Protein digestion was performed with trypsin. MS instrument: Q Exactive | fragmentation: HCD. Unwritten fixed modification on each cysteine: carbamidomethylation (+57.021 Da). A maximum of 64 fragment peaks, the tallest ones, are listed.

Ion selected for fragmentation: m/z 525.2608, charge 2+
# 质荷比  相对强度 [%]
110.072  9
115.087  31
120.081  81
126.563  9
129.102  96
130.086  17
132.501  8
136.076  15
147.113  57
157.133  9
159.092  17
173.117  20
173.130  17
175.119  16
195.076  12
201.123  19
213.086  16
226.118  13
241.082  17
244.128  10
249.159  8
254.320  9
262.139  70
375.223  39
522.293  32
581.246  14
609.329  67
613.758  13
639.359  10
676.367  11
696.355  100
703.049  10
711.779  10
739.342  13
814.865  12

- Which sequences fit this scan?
  [Gln->pyro-Glu]-QELSSFIDK (99%)

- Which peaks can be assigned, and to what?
  147.11	y1
262.14	y2
375.22	y3
522.29	y4
609.33	y5
696.36	y6
241.08	b2
129.10	y1-H2O
130.09	y1-NH3
244.13	y2-H2O
213.09	a2
173.13	internal LS-CO
201.12	internal LS
120.08	immonium F

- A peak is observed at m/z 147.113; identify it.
  That peak, m/z 147.113, is y1: the last residue (K), charge 1+.

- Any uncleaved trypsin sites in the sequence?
  It has none.

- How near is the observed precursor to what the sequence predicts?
  By calculation the m/z is 525.2611, which means an error of -0.6 ppm.